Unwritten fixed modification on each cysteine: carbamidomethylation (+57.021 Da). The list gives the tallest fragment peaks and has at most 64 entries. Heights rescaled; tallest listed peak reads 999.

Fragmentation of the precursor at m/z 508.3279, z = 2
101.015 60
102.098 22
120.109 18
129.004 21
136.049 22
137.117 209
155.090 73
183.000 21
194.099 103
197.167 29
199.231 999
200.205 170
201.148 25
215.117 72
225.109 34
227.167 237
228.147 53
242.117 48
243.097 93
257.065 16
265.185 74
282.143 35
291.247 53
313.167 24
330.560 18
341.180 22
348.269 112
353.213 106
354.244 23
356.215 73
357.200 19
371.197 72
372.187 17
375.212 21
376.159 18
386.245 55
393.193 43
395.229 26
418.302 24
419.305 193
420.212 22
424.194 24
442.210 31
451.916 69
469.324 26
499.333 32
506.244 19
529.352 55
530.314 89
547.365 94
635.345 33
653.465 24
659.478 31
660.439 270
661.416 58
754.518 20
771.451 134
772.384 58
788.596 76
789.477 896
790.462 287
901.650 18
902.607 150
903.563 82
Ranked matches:
- LIELQAGK[+8.0142]K[+8.0142] [99%]
PTMs: a heavy SILAC label on K8 and a heavy SILAC label on K9; Formula: C33[13C]12H82N8[15N]4O13; Error: +0.4 ppm; Matched intensity: 43%; Backbone bonds with an ion: 6 of 8; Measured neutral mass: 1014.641 Da
Marked peaks: y2+ at 291.25 | y3+ at 348.27 | y4+ at 419.31 | y5+ at 547.37 | y6+ at 660.44 | y7+ at 789.48 | y7++ at 395.23 | b2+ at 227.17 | b3+ at 356.22 | y1-H2O+ at 137.12 | y5-NH3+ at 530.31 | y7-H2O+ at 771.45 | y7-H2O++ at 386.25 | parent-H2O++ at 499.33 | internal ELQ at 371.20

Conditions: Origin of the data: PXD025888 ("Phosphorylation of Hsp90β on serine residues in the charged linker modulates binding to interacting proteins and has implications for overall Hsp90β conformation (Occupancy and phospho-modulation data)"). Species sampled: Homo sapiens. The peptides were measured on Orbitrap Fusion.